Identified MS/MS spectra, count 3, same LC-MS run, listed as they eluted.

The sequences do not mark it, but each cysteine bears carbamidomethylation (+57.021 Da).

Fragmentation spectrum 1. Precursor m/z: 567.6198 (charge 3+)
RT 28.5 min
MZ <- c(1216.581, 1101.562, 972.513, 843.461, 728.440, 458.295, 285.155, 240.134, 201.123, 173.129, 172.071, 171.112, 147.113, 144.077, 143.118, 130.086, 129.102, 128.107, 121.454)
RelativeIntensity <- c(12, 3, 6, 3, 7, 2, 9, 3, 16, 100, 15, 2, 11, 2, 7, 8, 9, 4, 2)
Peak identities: 147.11 (y1 +K), 458.30 (y4 +PTL), 728.44 (y6 +NR), 843.46 (y7 +N(deam)), 972.51 (y8 +E), 1101.56 (y9 +E), 1216.58 (y10 +D), 201.12 (b2 +SL), 129.10 (y1-18), 130.09 (y1-17), 173.13 (a2), 143.12 (int GI-28), 144.08 (int NG-28), 171.11 (int GI), 172.07 (int NG), 285.16 (int LNG)
Ranking:
#1 SLNGIDEEN(deam)NRPTLK (prob. 0.95)
Formula: C70H117N21O28 | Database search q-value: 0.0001 | Precursor neutral mass: 1699.838 Da

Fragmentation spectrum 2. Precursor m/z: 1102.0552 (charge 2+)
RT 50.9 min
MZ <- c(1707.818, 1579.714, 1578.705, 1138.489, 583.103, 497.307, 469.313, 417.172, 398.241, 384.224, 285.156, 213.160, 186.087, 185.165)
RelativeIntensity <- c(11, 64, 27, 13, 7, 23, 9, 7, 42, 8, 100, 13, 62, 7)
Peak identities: 1578.71 (y15), 186.09 (b2 +GQ), 285.16 (b3 +V), 398.24 (b4 +I), 497.31 (b5 +V), 469.31 (a5), 185.17 (int VI-28), 213.16 (int VI)
Ranking:
#1 GQVIVKPGSVTPHTDFEGTAY (prob. 0.90)
Formula: C99H151N25O32 | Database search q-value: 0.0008 | Precursor neutral mass: 2202.096 Da

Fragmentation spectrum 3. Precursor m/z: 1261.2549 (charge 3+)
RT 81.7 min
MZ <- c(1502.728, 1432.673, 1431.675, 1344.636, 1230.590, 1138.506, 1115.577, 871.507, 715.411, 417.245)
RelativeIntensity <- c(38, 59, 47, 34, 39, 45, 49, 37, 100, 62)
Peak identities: 417.25 (y3 +IER), 715.41 (y6 +AQV), 871.51 (y8 +GV), 1115.58 (y10 +ED), 1230.59 (y11 +D), 1344.64 (y12 +N), 1431.68 (y13 +S), 1502.73 (y14 +A), 1138.51 (b12), 1432.67 (y13 isotope)
Ranking:
#1 WAGHGVAMAGAEPLVQDAADETTASNDEDGVAQVIER via the M+1 peak (prob. 0.90)
Formula: C158H246N46O60S | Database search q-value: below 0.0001 | Precursor neutral mass: 3780.743 Da (M+1 peak)

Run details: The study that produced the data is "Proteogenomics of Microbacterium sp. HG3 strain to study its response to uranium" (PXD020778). Taxon: Microbacterium sp. Sample details: strain: HG3. Peptides were generated by digestion with trypsin. The instrument in this experiment was Q Exactive HF.